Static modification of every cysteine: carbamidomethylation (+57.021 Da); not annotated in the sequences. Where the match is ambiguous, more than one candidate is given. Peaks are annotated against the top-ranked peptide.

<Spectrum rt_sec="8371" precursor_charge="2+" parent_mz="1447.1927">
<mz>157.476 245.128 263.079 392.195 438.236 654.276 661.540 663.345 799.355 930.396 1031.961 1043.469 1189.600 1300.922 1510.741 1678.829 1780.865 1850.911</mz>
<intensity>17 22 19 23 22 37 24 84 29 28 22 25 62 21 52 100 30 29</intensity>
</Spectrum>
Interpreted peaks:
438.24 y3
663.35 y5
1189.60 y10
1510.74 y13
1678.83 y15
1850.91 y17
799.36 b6
930.40 b7
1043.47 b8
245.13 int(PF)
392.20 int(PFF)
654.28 int(PFFMM)
Matches:
* FEPFFMMIATPAPHSPWTAAPQYQK (90%)
Mods: none | Elemental formula: C138H193N31O34S2 | Error: -2.0 ppm | Share of listed intensity explained: 79% | Protein: N-acetylglucosamine-6-sulfatase (GNS, P15586) | Observed mass: 2892.371 Da | Specificity: one end was not made by the enzyme | Order not fixed by the main ion series: F1-M6, A9-T10, P11-A12, P13-S15, P16-A20, P21-Q22, Y23-K25

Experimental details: Taxon: Homo sapiens. The sample: material: retinal pigment epithelium, organelle-enriched fraction; clinical group: early AMD (Minnesota Grading System stage 2). The digest was prepared with trypsin. Run on Orbitrap Fusion Lumos.